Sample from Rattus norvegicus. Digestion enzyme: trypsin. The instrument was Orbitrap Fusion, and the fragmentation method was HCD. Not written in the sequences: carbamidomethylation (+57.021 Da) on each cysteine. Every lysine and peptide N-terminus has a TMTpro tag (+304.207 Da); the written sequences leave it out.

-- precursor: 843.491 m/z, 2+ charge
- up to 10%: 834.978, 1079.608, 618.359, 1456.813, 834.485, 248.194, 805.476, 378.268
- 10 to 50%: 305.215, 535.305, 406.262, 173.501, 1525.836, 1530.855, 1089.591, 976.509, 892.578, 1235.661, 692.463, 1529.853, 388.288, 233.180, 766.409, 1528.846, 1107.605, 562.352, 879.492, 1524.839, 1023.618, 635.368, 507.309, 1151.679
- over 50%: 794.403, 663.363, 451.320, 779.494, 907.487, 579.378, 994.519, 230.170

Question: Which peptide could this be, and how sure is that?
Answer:
* TEQMISIQK [99%]

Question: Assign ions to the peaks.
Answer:
| m/z | ion |
|---|---|
| 451.320 | y(1) |
| 579.378 | y(2) |
| 692.463 | y(3) |
| 779.494 | y(4) |
| 892.578 | y(5) |
| 1023.618 | y(6) |
| 1151.679 | y(7) |
| 406.262 | b(1) |
| 535.305 | b(2) |
| 663.363 | b(3) |
| 794.403 | b(4) |
| 907.487 | b(5) |
| 994.519 | b(6) |
| 1107.605 | b(7) |
| 1235.661 | b(8) |
| 562.352 | y(2)-NH3 |
| 976.509 | b(6)-H2O |
| 1089.591 | b(7)-H2O |
| 378.268 | a(1) |
| 507.309 | a(2) |
| 635.368 | a(3) |
| 766.409 | a(4) |
| 879.492 | a(5) |
| 1079.608 | a(7) |
| 834.485 | precursor-H2O^2+ |
| 834.978 | precursor-NH3^2+ |
| 305.215 | tag ion |